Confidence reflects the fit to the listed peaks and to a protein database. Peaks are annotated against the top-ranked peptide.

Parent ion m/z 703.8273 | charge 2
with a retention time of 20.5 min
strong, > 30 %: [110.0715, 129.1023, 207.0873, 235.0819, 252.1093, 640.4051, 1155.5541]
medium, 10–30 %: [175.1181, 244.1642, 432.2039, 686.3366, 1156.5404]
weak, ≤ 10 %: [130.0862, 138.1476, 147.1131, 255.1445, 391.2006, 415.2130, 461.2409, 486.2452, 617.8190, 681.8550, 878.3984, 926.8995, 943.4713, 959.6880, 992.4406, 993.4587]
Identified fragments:
y1 147.1131
y3 415.2130
y4 486.2452
y8 943.4713
y10 1155.5541
b2 252.1093
b9 992.4406
y1-H2O 129.1023
y1-NH3 130.0862
b2-NH3 235.0819
imm. H 110.0715
Candidate: HNPDTENLAHMK (strong)
Modifications: none; Theoretical neutral mass: 1405.6408 Da; Precursor mass error: -0.6 ppm; Share of listed intensity explained: 58%; Backbone bonds with an ion: 5 of 11; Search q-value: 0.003; Source protein: Endoplasmic reticulum transmembrane protein (DPMN_005092, A0A9D4MSU0); Precursor neutral mass: 1405.640 Da; Order taken from the database: H1-N2, P3-D4, T5-L8, H10-M11

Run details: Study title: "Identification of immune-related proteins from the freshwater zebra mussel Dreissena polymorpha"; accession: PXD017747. Sample from Dreissena polymorpha. The protease here was trypsin. Instrument for these spectra: Q Exactive HF.